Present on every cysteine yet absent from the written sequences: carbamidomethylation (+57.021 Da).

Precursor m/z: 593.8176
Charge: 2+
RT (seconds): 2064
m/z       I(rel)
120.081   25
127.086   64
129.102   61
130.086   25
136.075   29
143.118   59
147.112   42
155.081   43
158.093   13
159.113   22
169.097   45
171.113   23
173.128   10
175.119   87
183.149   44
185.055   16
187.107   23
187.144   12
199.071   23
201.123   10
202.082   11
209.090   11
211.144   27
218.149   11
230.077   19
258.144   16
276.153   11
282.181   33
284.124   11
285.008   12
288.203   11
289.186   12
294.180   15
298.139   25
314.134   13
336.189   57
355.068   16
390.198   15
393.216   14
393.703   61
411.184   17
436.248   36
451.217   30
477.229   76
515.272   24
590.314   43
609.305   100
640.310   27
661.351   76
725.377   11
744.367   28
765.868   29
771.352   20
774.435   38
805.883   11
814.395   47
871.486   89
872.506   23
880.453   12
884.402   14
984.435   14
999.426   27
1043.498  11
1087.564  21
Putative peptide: VSEPLAISNEK - high
Formula: C51H87N13O19
Theoretical neutral mass: 1185.6241 Da
Precursor error: -2.9 ppm
Share of listed intensity explained: 37%
Bond coverage: 10 of 10
Organism: Mus musculus
Peak annotations: 871.486: y8; 477.229: y4; 661.351: y6; 129.102: y1-H2O; 169.097: b2-H2O; 590.314: y5; 147.112: y1; 774.435: y7; 436.248: y8(2+); 282.181: PLA internal; 298.139: b3-H2O; 130.086: y1-NH3; 187.107: b2; 159.113: a2; 1087.564: y10; 258.144: y2-H2O; 390.198: y3; 314.134: SEP internal; 276.153: y2

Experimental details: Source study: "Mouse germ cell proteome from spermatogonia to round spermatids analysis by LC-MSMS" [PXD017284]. The specimen is from Mus musculus. Sample conditions: material: male germ cells; time: round spermatids; fraction: fraction 1. Cleaved with trypsin. Instrument: Q Exactive HF; fragmentation: HCD.